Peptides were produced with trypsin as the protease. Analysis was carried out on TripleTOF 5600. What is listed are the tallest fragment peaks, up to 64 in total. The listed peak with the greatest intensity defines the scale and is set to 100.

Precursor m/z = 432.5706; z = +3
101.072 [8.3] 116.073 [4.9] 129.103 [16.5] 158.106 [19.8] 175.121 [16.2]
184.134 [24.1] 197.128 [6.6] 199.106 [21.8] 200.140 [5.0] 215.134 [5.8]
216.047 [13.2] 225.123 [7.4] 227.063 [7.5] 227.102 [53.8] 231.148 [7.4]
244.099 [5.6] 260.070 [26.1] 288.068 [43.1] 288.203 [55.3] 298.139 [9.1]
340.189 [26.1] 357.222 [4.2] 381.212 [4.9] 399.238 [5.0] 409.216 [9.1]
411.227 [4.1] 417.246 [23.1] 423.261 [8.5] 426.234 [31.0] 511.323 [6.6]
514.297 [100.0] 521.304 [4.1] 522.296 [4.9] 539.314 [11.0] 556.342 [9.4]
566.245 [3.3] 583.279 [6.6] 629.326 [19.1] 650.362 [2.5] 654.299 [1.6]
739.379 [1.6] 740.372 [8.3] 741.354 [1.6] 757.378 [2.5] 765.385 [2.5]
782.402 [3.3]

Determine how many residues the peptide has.
11 amino acid residues.

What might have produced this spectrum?
* KAPELQDPEIR (99%)

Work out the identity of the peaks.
{"175.121": "y1 +R", "288.203": "y2 +I", "417.246": "y3 +E", "514.297": "y4 +P", "629.326": "y5 +D", "757.378": "y6 +Q", "200.140": "b2 +KA", "426.234": "b4 +PE", "539.314": "b5 +L", "782.402": "b7 +QD", "399.238": "y3-H2O", "739.379": "y6-H2O", "521.304": "b5-H2O", "522.296": "b5-NH3", "765.385": "b7-NH3", "511.323": "a5", "199.106": "internal PE-CO", "227.102": "internal PE", "298.139": "internal APE", "340.189": "internal PEL", "101.072": "imm(Q)"}

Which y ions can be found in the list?
y1, y2, y3, y4, y5 and y6.

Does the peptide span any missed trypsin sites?
The count is 1, after K1.

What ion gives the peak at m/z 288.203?
That peak, m/z 288.203, is y2: the last 2 residues (IR), charge 1+.